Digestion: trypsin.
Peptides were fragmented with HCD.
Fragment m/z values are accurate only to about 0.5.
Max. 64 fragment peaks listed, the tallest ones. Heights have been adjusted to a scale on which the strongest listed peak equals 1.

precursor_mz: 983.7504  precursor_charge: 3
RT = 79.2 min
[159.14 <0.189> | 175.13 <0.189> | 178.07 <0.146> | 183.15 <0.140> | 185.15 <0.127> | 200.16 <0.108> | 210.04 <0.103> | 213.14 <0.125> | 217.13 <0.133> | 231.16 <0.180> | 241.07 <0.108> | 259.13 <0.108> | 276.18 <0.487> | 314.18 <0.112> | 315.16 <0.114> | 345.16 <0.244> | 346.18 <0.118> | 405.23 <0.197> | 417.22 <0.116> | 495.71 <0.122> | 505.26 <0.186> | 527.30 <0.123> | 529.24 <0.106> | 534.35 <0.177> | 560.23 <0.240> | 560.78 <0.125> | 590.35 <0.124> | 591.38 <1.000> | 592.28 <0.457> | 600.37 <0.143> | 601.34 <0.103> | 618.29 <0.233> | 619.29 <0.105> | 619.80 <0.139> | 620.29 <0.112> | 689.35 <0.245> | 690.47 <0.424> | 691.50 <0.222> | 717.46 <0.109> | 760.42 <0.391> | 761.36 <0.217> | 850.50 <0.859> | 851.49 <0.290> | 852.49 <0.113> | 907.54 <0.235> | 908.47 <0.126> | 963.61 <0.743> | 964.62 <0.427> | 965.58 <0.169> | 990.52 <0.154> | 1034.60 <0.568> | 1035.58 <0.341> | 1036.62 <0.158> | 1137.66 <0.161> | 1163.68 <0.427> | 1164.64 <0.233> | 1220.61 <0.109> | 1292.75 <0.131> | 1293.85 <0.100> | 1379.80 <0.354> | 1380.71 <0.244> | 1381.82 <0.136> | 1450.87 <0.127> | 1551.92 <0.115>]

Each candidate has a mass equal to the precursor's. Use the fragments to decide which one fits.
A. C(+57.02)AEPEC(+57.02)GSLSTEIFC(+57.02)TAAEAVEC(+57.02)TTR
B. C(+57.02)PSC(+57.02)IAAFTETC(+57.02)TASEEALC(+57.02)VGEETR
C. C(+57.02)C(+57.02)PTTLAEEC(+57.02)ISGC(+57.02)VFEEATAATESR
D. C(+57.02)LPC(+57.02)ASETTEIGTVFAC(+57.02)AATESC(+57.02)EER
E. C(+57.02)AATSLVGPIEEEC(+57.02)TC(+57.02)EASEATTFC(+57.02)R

The answer is B. A count of matched b and y ions gives 4 for A, 21 for B, 2 for C, 5 for D and 3 for E.

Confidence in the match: 99%
Fragment assignments: 175.13 = y1 | 276.18 = y2 | 345.16 = b3 | 405.23 = y3 | 505.26 = b4 | 534.35 = y4 | 590.35 = a5 | 591.38 = y5 | 592.28 = y5 isotope | 600.37 = b5-H2O | 618.29 = b5 | 619.29 = b5 isotope | 689.35 = b6 | 690.47 = y6 | 691.50 = y6 isotope | 760.42 = b7 | 761.36 = b7 isotope | 850.50 = y7 | 851.49 = y7 isotope | 963.61 = y8 | 964.62 = y8 isotope | 990.52 = b9-H2O | 1034.60 = y9 | 1035.58 = y9 isotope | 1137.66 = b10 | 1163.68 = y10 | 1164.64 = y10 isotope | 1220.61 = b11-H2O | 1292.75 = y11 | 1293.85 = y11 isotope | 1379.80 = y12 | 1380.71 = y12 isotope | 1450.87 = y13 | 1551.92 = y14